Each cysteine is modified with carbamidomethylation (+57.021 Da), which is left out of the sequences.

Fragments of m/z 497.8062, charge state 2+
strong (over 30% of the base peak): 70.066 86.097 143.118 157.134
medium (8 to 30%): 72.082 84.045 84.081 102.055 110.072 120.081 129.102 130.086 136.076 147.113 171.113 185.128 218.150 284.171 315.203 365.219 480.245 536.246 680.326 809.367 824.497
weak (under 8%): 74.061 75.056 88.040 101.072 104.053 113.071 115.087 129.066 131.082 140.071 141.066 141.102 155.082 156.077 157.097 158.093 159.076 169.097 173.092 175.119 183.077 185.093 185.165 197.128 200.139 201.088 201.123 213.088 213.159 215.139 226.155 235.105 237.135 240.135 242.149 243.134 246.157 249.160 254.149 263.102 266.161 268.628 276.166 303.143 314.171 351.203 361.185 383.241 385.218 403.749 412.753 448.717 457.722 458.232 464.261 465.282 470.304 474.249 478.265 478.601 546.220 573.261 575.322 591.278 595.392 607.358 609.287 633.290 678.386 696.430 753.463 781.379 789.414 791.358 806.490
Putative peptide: GIAGTVLVHK (prob. 99%)
Modifications: none
Chemical formula: C45H79N13O12
Calculated monoisotopic mass: 993.5971 Da
Intensity explained: 42%
Bonds covered: 6 of 9
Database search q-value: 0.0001
Protein's organism: Myxococcus xanthus
Precursor neutral mass: 993.598 Da
Residues the ladder does not order: G1-I2, G4-T5, V6-L7
Annotated peaks: immonium V (72.082) | immonium T (74.061) | immonium K-NH3 (84.081) | immonium L/I (86.097) | immonium H (110.072) | y1-H2O+ (129.102) | y1-NH3+ (130.086) | a2+ (143.118) | y1+ (147.113) | b2+ (171.113) | b3+ (242.149) | y2-H2O+ (266.161) | y2+ (284.171) | y3+ (383.241) | y8-H2O++ (403.749) | y8++ (412.753) | y5+ (595.392) | y7+ (753.463) | y8-H2O+ (806.490) | y8+ (824.497)

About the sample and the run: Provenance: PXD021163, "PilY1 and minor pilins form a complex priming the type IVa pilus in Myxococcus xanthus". Material from Myxococcus xanthus DK 1622 was analysed. Sample conditions: strain: DK1622 derivative. Proteolysis was carried out with trypsin. The mass spectrometer used for acquisition was Q Exactive.